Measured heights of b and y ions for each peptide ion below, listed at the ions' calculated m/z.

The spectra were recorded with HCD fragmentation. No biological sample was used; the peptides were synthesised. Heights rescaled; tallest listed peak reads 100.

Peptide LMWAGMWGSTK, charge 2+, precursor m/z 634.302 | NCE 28
147.113|3 "y1"; 245.132|26 "b2";
248.160|3 "y2"; 335.193|3 "y3";
392.214|10 "y4"; 431.211|17 "b3";
502.248|12 "b4"; 512.239|28 "y9++";
559.270|2 "b5"; 577.760|6 "y10++";
578.293|16 "y5"; 690.310|2 "b6";
709.334|7 "y6"; 766.355|70 "y7";
837.392|66 "y8"; 876.390|1 "b7";
1023.472|100 "y9"; 1154.512|8 "y10"

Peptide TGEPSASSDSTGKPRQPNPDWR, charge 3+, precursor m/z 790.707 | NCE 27
159.076|28 "b2"; 175.119|2 "y1";
288.119|35 "b3"; 361.198|65 "y2";
385.172|4 "b4"; 472.204|3 "b5";
543.241|6 "b6"; 583.297|8 "y9++";
647.344|2 "y10++"; 726.379|2 "y12++";
769.895|17 "y13++"; 784.374|3 "y6";
827.408|7 "y14++"; 870.924|18 "y15++";
914.440|41 "y16++"; 949.959|22 "y17++";
993.475|27 "y18++"; 1005.462|28 "b20++";
1042.001|100 "y19++"

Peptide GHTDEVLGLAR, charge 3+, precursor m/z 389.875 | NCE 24
175.119|5 "y1"; 180.124|1 "y3++";
195.088|6 "b2"; 208.634|1 "y4++";
246.156|10 "y2"; 265.176|7 "y5++";
270.606|1 "b5++"; 296.135|2 "b3";
320.140|1 "b6++"; 359.240|9 "y3";
376.682|1 "b7++"; 405.193|1 "b8++";
411.162|5 "b4"; 416.262|100 "y4";
529.346|36 "y5"; 540.205|39 "b5";
628.414|1 "y6"; 639.273|44 "b6";
752.357|1 "b7"; 809.379|1 "b8"

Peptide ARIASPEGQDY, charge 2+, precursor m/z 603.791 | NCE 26
182.081|35 "y1"; 228.146|6 "b2";
297.108|73 "y2"; 298.679|4 "b6++";
341.230|6 "b3"; 363.201|7 "b7++";
391.711|9 "b8++"; 412.267|45 "b4";
425.167|6 "y3"; 455.741|13 "b9++";
482.188|8 "y4"; 499.299|100 "b5";
513.254|27 "b10++"; 596.352|2 "b6";
611.231|2 "y5"; 708.284|41 "y6";
725.394|91 "b7"; 782.416|28 "b8";
795.316|17 "y7"; 866.353|1 "y8";
910.474|80 "b9"; 979.437|2 "y9";
1025.501|40 "b10"

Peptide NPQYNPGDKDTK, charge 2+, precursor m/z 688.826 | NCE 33
147.113|11 "y1"; 212.103|13 "b2";
248.160|69 "y2"; 340.162|41 "b3";
363.187|12 "y3"; 380.695|3 "y7++";
437.717|1 "y8++"; 491.282|22 "y4";
503.225|26 "b4"; 519.249|2 "y9++";
565.249|2 "b10++"; 606.309|4 "y5";
615.773|2 "b11++"; 617.268|15 "b5";
631.804|86 "y11++"; 663.331|10 "y6";
714.321|1 "b6"; 760.384|100 "y7";
874.427|48 "y8"; 886.369|4 "b8";
1037.490|60 "y9"; 1129.491|15 "b10";
1165.548|10 "y10"; 1230.539|3 "b11";
1262.601|1 "y11"

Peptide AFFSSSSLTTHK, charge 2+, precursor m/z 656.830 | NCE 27
147.113|6 "y1"; 219.113|61 "b2";
284.172|7 "y2"; 366.181|20 "b3";
385.219|8 "y3"; 387.211|1 "y7++";
430.727|6 "y8++"; 453.213|8 "b4";
474.243|10 "y9++"; 486.267|12 "y4";
540.245|2 "b5"; 547.777|100 "y10++";
599.351|6 "y5"; 621.312|19 "y11++";
627.277|2 "b6"; 686.383|16 "y6";
773.415|27 "y7"; 860.447|43 "y8";
928.441|1 "b9"; 947.479|79 "y9";
1029.489|1 "b10"; 1094.548|58 "y10";
1166.548|2 "b11"; 1241.616|1 "y11"

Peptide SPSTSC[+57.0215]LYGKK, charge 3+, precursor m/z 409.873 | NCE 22
147.113|5 "y1"; 166.618|1 "y3++";
185.092|22 "b2"; 248.150|5 "y4++";
272.124|1 "b3"; 275.208|1 "y2";
304.692|2 "y5++"; 332.229|12 "y3";
373.172|1 "b4"; 384.707|2 "y6++";
428.223|10 "y7++"; 460.204|1 "b5";
478.747|13 "y8++"; 495.293|30 "y4";
522.263|100 "y9++"; 541.253|1 "b10++";
570.790|36 "y10++"; 608.377|6 "y5";
620.234|8 "b6"; 733.319|3 "b7";
768.407|3 "y6"; 855.439|6 "y7";
956.487|1 "y8"; 1043.519|1 "y9"

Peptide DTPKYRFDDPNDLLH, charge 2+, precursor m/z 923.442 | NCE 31
156.077|100 "y1"; 217.082|4 "b2";
269.161|26 "y2"; 382.245|9 "y3";
497.272|2 "y4"; 675.310|5 "b11++";
708.367|44 "y6"; 732.823|22 "b12++";
789.365|8 "b13++"; 815.405|13 "y13++";
823.394|7 "y7"; 845.907|7 "b14++";
865.928|15 "y14++"; 908.462|3 "b7";
1023.489|22 "b8"; 1138.516|58 "b9";
1349.612|4 "b11"; 1464.639|14 "b12";
1577.723|9 "b13"; 1690.807|13 "b14"

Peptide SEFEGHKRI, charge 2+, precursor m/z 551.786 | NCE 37
217.082|89 "b2"; 277.182|12 "y4++";
288.203|21 "y2"; 305.693|22 "y5++";
364.150|18 "b3"; 370.214|10 "y6++";
416.298|24 "y3"; 443.748|54 "y7++";
486.238|6 "b8++"; 508.270|9 "y8++";
553.357|25 "y4"; 610.378|100 "y5";
687.273|4 "b6"; 739.421|71 "y6";
886.489|78 "y7"; 1015.532|5 "y8"

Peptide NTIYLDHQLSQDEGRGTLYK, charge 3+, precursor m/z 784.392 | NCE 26
147.113|12 "y1"; 216.098|46 "b2";
310.176|9 "y2"; 329.182|25 "b3";
397.730|3 "y7++"; 423.260|2 "y3";
462.251|12 "y8++"; 492.245|8 "b4";
493.241|2 "b8++"; 519.764|1 "y9++";
581.329|1 "y5"; 583.794|1 "y10++";
605.329|1 "b5"; 627.310|4 "y11++";
683.852|4 "y12++"; 720.356|3 "b6";
747.881|8 "y13++"; 794.452|4 "y7";
816.410|35 "y14++"; 857.415|7 "b7";
873.924|32 "y15++"; 885.924|1 "b15++";
923.495|6 "y8"; 930.466|41 "y16++";
964.958|4 "b17++"; 985.474|3 "b8";
1011.998|100 "y17++"; 1021.500|12 "b18++";
1038.521|3 "y9"; 1068.540|37 "y18++";
1098.558|3 "b9"; 1103.032|10 "b19++";
1119.063|1 "y19++"; 1166.580|1 "y10";
1253.612|4 "y11"; 1366.696|1 "y12";
1428.675|2 "b12"; 1494.755|1 "y13"